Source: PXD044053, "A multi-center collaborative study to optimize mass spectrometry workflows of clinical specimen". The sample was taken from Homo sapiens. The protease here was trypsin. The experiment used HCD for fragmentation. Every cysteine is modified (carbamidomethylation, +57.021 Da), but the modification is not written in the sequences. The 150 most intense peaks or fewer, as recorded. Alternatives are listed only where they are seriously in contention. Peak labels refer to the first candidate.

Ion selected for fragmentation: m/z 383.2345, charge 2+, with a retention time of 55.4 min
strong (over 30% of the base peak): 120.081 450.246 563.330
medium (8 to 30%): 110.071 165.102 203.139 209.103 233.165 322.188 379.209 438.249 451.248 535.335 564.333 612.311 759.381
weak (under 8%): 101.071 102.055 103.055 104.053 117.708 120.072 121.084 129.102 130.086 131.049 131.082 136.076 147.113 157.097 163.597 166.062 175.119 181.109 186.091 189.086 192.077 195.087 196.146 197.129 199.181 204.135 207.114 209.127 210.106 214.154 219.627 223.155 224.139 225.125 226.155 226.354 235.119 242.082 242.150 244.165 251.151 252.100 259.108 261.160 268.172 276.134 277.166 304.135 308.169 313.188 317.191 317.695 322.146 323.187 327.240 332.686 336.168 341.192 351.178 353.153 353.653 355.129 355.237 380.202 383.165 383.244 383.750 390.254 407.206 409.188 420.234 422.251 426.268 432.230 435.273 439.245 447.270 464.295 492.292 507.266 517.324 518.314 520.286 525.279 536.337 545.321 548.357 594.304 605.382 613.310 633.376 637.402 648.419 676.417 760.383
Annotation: y2 = 203.139 | b2 = 209.103 | b3 = 322.188 | b4 = 379.209 | b5 = 450.246 | b6 = 563.330 | b7 = 676.417 | b6-H2O = 545.321 | a2 = 181.109 | a5 = 422.251 | a6 = 535.335 | a7 = 648.419 | internal LGA = 242.150 | internal LGAL = 355.237 | imm H = 110.071 | b2 isotope = 210.106 | b5 isotope = 451.248 | a6 isotope = 536.337 | b6 isotope = 564.333
ID: AHLGALLA
Match probability: 0.98
Modifications: none | Elemental formula: C35H60N10O9 | Calculated mass: 764.4545 Da | Error: -0.0 ppm | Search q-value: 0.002 | Precursor neutral mass: 764.454 Da | Stretches of unproven order: A1-H2